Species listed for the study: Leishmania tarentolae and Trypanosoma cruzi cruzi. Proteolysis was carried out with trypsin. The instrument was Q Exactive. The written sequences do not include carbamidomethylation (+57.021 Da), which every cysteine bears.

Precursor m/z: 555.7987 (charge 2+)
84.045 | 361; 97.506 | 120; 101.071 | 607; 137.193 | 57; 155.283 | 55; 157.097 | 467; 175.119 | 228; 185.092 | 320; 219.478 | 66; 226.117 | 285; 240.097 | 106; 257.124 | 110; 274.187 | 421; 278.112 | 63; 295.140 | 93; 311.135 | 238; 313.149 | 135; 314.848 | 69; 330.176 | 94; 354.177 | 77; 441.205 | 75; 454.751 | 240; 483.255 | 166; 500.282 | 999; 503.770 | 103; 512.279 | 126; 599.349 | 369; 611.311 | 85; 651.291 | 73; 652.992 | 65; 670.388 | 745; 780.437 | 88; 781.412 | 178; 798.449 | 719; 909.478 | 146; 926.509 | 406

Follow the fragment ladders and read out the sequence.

The neutral mass is 1109.583 Da for the 2+ precursor at m/z 555.7987.

y ladder, starting at 19.018 for water plus a proton, read from the C-terminus:
y1 175.119: +156.101 = R
y2 274.187: +99.068 = V
y4 500.282: +226.095 = perhaps E + P (order unknown)
y5 599.349: +99.067 = V
y6 670.388: +71.039 = A
y7 798.449: +128.061 = Q
y8 926.509: +128.060 = Q
From the last y ion to the whole peptide (MH+): 184.08 = perhaps P + S (order unknown)

In the b series, reading runs from the N-terminus and begins at a proton (1.007):
b2 185.092: +184.085 = perhaps P + S (order unknown)
b3 313.149: +128.057 = Q
b4 441.205: +128.056 = Q
b6 611.311: +170.106 = perhaps A + V, or G + L/I (order unknown)

Putting the steps together: [gap 184.085]QQAV[gap 226.095]VR. This is not a full sequence.

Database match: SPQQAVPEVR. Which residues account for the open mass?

184.085 Da is SP, whose residues add up to 184.085.
226.095 Da is PE, whose residues add up to 226.095.
The whole peptide comes to 1109.583 Da, against 1109.583 measured.

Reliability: secure, 99%
Fragment assignments: 175.119: y1+, 274.187: y2+, 500.282: y4+, 599.349: y5+, 670.388: y6+, 798.449: y7+, 926.509: y8+, 512.279: y9++, 185.092: b2+, 313.149: b3+, 441.205: b4+, 611.311: b6+, 483.255: y4-NH3+, 780.437: y7-H2O+, 781.412: y7-NH3+, 909.478: y8-NH3+, 454.751: y8-H2O++, 503.770: y9-NH3++, 295.140: b3-H2O+, 157.097: a2+, 226.117: internal-PQ, 257.124: internal-QQ, 354.177: internal-PQQ, 84.045: imm E-H2O, 101.071: imm Q